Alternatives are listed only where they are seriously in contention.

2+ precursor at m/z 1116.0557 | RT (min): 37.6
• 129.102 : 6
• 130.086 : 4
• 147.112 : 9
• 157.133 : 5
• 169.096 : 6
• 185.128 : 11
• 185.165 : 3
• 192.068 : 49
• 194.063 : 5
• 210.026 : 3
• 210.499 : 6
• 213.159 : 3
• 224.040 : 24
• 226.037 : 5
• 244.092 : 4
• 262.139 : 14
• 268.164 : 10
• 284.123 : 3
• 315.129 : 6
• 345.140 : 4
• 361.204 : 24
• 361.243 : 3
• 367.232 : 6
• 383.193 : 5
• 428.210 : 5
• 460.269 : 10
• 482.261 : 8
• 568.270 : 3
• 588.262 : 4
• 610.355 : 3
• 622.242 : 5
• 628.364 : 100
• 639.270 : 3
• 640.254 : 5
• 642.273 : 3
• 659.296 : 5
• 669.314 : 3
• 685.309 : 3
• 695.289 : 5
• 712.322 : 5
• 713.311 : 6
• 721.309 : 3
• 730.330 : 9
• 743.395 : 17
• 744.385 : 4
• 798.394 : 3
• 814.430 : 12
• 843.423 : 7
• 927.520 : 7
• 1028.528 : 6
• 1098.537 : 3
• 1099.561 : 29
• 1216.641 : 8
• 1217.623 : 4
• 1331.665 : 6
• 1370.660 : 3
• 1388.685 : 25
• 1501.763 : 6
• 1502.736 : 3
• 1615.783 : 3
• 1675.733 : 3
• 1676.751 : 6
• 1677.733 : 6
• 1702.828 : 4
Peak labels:
y6	628.364
y14	1388.685
y3	361.204
y7	743.395
y2	262.139
y8	814.430
b2	185.128
int(PAV)	268.164
y4	460.269
b8	730.330
y1	147.112
int(PAVVD)	482.261
y12	1216.641
b9	843.423
y9	927.520
y1-H2O	129.102
y15	1501.763
int(PA)	169.096
int(PAVV)	367.232
y13	1331.665
b8-NH3	713.311
int(AAGD)	315.129
b8-H2O	712.322
a2	157.133
b5	428.210
int(DPAV)	383.193
int(AGDT)	345.140
int(AGD)	244.092
y17	1702.828
y1-NH3	130.086
y14-H2O	1370.660
y6-H2O	610.355
int(ADP)	284.123
Call: IAAGDTSNLGDTSTLADPAVVDK
How sure: 0.99
Alternative assignments: nothing close
Modified residues: none | Molecular formula: C93H155N25O38 | Monoisotopic mass: 2230.0965 Da | Explained intensity: 63% | Precursor neutral mass: 2230.097 Da | Residues whose order the peaks leave open: I1-A2, A3-D5, S7-N8, T12-T14, P18-A19

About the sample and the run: The proteins were cleaved with trypsin. The spectra were recorded on Q Exactive HF.